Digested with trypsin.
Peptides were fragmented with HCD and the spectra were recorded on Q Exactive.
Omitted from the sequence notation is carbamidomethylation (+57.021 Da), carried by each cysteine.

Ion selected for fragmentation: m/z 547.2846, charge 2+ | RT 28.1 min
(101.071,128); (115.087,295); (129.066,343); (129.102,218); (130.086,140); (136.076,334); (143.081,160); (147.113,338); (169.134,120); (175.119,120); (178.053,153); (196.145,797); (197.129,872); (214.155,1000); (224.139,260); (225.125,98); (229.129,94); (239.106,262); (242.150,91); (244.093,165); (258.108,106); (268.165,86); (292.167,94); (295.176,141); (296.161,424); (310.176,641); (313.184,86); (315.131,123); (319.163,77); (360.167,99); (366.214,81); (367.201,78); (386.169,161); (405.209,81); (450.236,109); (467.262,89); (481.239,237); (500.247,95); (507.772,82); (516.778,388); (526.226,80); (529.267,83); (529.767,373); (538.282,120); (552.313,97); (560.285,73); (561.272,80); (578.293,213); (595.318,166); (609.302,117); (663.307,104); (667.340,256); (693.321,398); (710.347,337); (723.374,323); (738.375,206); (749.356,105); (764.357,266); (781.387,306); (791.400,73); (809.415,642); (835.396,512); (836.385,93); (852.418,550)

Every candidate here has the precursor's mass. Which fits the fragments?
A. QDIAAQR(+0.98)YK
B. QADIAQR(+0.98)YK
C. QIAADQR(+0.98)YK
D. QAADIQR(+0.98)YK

C

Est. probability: 90%
Peak annotations:
a1: 101.071
internal AA-28: 115.087
y1-18: 129.102
y1-17: 130.086
imm Y: 136.076
internal AA: 143.081
y1: 147.113
a2: 214.155
b2-18: 224.139
b2-17: 225.125
b2: 242.150
internal DQ: 244.093
internal AAD: 258.108
y2-18: 292.167
b3-18: 295.176
b3-17: 296.161
y2: 310.176
b3: 313.184
internal ADQ: 315.131
b4-18: 366.214
b4-17: 367.201
internal AADQ: 386.169
y3-17: 450.236
y3: 467.262
b5-18: 481.239
parent-18^2+: 538.282
y4-17: 578.293
y4: 595.318
b6-18: 609.302
y5-17: 693.321
y5: 710.347
y6-17: 764.357
y6: 781.387
y7-17: 835.396
y7: 852.418